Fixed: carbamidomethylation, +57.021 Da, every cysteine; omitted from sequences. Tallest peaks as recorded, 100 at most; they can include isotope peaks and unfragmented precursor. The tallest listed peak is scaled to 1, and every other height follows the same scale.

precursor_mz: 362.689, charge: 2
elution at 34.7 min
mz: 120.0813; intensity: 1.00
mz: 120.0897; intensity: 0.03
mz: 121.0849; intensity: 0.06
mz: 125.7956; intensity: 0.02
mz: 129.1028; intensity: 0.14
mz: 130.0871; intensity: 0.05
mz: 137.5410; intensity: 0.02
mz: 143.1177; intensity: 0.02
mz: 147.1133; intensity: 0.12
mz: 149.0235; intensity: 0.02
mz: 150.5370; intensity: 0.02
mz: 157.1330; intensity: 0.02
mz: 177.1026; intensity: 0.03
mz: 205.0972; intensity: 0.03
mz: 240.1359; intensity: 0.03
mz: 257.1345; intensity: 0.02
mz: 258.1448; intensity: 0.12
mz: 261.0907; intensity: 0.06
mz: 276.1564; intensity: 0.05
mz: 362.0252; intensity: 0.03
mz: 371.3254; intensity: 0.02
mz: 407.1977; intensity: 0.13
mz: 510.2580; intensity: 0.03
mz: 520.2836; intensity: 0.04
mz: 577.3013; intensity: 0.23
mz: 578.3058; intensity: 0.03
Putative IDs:
- FGIMEK: 0.90
- FGLMEK: 0.05
The sequence fits with Ile and with Leu.
Theoretical neutral mass: 723.3625 Da | Explained intensity: 89% | Measured neutral mass: 723.363 Da | Order not shown by the fragments: none
Fragment assignments (top candidate):
  120.0813 imm(F)
  121.0849 imm(F) isotope
  129.1028 y1-H2O+
  130.0871 y1-NH3+
  147.1133 y1+
  177.1026 a2+
  205.0972 b2+
  258.1448 y2-H2O+
  261.0907 int. ME
  276.1564 y2+
  407.1977 y3+
  520.2836 y4+
  577.3013 y5+
  578.3058 y5+ isotope

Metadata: The sample is from Homo sapiens. Proteins were subjected to digestion with trypsin. Fragmentation = HCD.